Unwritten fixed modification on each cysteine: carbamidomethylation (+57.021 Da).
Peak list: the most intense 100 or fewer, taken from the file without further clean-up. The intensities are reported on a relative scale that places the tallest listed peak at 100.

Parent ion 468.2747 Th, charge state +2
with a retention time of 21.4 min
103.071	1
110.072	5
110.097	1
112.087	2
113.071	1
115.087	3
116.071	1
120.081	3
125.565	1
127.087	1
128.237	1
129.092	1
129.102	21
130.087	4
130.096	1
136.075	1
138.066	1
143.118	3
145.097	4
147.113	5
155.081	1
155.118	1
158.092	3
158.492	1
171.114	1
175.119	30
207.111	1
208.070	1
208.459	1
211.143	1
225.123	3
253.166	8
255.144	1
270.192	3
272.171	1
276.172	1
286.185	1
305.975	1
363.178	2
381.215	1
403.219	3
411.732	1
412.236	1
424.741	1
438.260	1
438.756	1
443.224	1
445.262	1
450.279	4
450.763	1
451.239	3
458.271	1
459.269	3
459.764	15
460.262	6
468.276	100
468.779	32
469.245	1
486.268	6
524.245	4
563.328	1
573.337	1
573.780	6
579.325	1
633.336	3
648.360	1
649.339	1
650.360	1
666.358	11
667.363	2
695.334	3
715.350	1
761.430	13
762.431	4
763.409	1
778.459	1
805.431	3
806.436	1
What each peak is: 112.087 -> immonium R-NH3 | 120.081 -> immonium F | 158.092 -> y1-NH3 | 175.119 -> y1 | 253.166 -> b2-NH3 | 270.192 -> b2 | 276.172 -> int FK | 286.185 -> y2-NH3 | 381.215 -> b6(2+) | 403.219 -> y6-NH3(2+) | 411.732 -> y6(2+) | 412.236 -> y6(2+) 13C | 450.279 -> y3 | 458.271 -> a4 | 459.269 -> p-H2O(2+) | 459.764 -> p-NH3(2+) | 460.262 -> p-NH3(2+) 13C | 468.276 -> p(2+) | 468.779 -> p(2+) 13C | 486.268 -> b4 | 579.325 -> y4 | 633.336 -> b5 | 666.358 -> y5 | 667.363 -> y5 13C | 761.430 -> b6 | 762.431 -> b6 13C | 805.431 -> y6-NH3 | 806.436 -> y6-NH3 13C
Interpretation: IRSEFKR
Est. probability: 99%
Mass error: -0.0 ppm
Share of listed intensity explained: 72%
Bond coverage: 6 of 6
Measured neutral mass: 934.535 Da
Stretches of unproven order: none

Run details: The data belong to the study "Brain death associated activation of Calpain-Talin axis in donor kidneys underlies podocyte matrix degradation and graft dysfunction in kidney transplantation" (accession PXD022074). Sample from Homo sapiens. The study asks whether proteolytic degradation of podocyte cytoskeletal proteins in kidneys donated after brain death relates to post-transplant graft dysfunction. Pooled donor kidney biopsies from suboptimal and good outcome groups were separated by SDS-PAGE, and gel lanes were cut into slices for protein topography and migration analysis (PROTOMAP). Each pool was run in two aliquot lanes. Experimental condition: run type: fraction series; material: kidney cortex biopsy, pooled; fraction: gel slice 16. Proteins were digested with trypsin. For these measurements the instrument was Q Exactive HF.